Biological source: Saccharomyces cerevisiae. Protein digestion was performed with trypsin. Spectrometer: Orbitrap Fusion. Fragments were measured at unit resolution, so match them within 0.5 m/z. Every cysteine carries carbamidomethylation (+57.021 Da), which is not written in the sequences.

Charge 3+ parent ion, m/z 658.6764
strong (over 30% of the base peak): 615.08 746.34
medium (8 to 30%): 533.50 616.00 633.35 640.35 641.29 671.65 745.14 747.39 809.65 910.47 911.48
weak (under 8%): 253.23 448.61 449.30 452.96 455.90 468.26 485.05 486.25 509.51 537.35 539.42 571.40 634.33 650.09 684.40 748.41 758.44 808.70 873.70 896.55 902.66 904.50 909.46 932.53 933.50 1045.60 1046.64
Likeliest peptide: (+27.99)-LSQEFLYPHLNFPNVK
Assignment confidence: 0.35
Measured neutral mass: 1973.007 Da
Matched peaks:
y8^2	485.05
y9^2 +P	533.50
y10^2 +Y	615.08
y11^2 +L	671.65
y12^2 +F	745.14
y13^2 +E	809.65
y14^2 +Q	873.70
b4	486.25
b5 +F	633.35
b6 +L	746.34
b7 +Y	909.46
b4-18	468.26
b5 isotope	634.33
b6 isotope	747.39